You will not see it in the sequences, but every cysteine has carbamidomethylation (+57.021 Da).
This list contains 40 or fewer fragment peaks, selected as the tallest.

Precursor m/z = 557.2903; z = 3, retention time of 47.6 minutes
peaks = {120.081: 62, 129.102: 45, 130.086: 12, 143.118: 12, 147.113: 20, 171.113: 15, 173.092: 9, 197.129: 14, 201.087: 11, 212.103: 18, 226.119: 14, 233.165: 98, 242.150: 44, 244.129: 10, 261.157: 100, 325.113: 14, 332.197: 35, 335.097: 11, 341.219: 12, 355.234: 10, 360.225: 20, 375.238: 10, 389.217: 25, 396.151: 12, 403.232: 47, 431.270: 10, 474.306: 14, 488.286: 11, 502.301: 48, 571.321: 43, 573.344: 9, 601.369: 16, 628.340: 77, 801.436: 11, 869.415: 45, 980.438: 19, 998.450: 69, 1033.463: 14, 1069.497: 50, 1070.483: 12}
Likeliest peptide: FIAAVVAEN(-nh3)GSGPNVNK
Match probability: 70%
Runners-up: none in contention
Precursor neutral mass: 1668.849 Da
Peak labels:
ion	m/z
F immonium	120.081
y1-H2O	129.102
y1-NH3	130.086
int AV-CO	143.118
y1	147.113
int AV	171.113
int AE-CO	173.092
int AE	201.087
int PN	212.103
a2	233.165
int AAV	242.150
y2-NH3	244.129
b2	261.157
b3	332.197
int AAVV	341.219
int IAAV	355.234
y3	360.225
a4	375.238
b4	403.232
a5	474.306
b5	502.301
y5	571.321
b6	601.369
y6	628.340
b8	801.436
y9	869.415
y10-H2O	980.438
y10	998.450
y11	1069.497

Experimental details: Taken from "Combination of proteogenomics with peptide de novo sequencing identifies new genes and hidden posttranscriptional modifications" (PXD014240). Sample from Sordaria macrospora. Sample details: strain: R19027 (wild type); genotype: wild type; genome: PRJNA391581; material: mycelium; time: 7 days; medium: BMM liquid medium; method: trypsin digestion, pH 8. The protease used was trypsin.